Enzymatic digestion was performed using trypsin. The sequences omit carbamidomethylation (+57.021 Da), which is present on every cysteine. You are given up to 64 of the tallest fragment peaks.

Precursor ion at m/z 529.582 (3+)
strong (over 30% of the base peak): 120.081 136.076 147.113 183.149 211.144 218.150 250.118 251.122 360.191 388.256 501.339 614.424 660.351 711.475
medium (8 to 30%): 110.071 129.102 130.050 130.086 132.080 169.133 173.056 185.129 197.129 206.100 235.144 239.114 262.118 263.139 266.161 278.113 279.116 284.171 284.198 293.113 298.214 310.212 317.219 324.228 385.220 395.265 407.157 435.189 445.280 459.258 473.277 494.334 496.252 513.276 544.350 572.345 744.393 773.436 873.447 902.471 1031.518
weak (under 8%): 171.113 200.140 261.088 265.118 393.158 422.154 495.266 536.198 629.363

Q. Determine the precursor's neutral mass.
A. That works out to 1585.724 Da: (m/z − 1.00728) × 3.

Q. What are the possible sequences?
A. {"MFNYEELFQTHK": 0.99}

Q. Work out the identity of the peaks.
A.
110.07: Imm-H
120.08: Imm-F
129.10: y1-H2O
130.09: y1-NH3
136.08: Imm-Y
147.11: y1
251.12: a2
266.16: y2-H2O
279.12: b2
284.17: y2
385.22: y3
393.16: b3
407.16: int NYE
422.15: int YEE
495.27: y4-H2O
496.25: y4-NH3
513.28: y4
536.20: int NYEE
660.35: y5
773.44: y6
902.47: y7
1031.52: y8
Another precursor seems to contribute: LPVYVGDEPLLAVAK (3+, m/z 528.64): b2 211.14, y2 218.15, b3 310.21, y3 317.22, y4 388.26, b4 473.28, y5 501.34, b5 572.35, y6 614.42, b6 629.36, y7 711.48, b7 744.39